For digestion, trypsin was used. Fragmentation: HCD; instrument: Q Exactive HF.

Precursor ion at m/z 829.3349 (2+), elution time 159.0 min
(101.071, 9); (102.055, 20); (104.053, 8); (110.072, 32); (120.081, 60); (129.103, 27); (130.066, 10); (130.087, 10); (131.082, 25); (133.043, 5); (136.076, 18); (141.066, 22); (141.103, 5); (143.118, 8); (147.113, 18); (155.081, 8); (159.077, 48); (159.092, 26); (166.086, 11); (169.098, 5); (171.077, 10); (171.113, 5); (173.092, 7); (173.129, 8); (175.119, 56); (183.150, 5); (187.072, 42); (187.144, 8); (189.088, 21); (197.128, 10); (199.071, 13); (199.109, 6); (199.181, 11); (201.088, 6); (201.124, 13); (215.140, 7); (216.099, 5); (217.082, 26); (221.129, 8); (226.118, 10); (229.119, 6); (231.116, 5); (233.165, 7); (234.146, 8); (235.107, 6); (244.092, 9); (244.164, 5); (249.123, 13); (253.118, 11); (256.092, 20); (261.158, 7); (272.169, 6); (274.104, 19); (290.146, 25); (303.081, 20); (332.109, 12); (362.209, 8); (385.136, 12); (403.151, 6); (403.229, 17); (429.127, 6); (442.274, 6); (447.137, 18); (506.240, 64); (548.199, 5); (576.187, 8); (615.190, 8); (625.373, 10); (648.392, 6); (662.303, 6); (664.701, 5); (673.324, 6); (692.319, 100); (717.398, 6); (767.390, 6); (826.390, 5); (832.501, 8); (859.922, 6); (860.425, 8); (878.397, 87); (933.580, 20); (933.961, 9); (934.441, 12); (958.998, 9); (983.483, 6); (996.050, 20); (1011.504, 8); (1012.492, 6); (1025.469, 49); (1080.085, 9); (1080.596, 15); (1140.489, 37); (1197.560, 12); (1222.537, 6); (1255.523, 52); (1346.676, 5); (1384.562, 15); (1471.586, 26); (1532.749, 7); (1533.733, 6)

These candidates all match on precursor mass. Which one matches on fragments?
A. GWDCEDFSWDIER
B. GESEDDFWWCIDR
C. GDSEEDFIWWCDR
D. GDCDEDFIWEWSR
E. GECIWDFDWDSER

Candidate B: GESEDDFWWCIDR.

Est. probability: 99%
Peak labels: y1 (175.12), y2 (290.15), y3 (403.23), y4 (506.24), y5 (692.32), y6 (878.40), y7 (1025.47), y8 (1140.49), y9 (1255.52), y10 (1384.56), y11 (1471.59), b2 (187.07), b3 (274.10), b4 (403.15), b3-H2O (256.09), b4-H2O (385.14), b6-H2O (615.19), a2 (159.08), internal-ES-CO (189.09), internal-ES-H2O (199.07), internal-ID-CO (201.12), internal-ES (217.08), internal-ID (229.12), internal-SED (332.11), internal-SEDD (447.14), imm(E) (102.06), imm(F) (120.08), imm(W) (159.09)